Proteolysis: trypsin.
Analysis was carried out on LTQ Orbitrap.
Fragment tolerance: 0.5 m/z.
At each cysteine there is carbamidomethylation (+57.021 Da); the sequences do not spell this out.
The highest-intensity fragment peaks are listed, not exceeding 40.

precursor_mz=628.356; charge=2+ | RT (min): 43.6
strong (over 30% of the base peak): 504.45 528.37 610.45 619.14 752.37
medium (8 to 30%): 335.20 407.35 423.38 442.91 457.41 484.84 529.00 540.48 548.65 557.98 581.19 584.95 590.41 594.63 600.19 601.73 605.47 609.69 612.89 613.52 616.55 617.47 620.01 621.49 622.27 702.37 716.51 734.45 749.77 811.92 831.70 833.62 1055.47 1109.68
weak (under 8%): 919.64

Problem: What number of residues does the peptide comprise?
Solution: It contains 11 residues.

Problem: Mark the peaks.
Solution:
m/z 619.14: prec-H2O^2+
m/z 528.37: y9^2+
m/z 504.45: y4
m/z 752.37: b7
m/z 484.84: y8^2+
m/z 831.70: y7
m/z 1109.68: b10
m/z 407.35: y3
m/z 716.51: y6
m/z 584.95: y10^2+
m/z 617.47: y5
m/z 734.45: b7-H2O

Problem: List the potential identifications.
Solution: SLSHDVIPLFK
Conf.: very high

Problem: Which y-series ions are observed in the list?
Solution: y3, y4, y5, y6, y7, y8, y9 and y10.

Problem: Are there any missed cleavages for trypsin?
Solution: None present.

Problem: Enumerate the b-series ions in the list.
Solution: b7 and b10.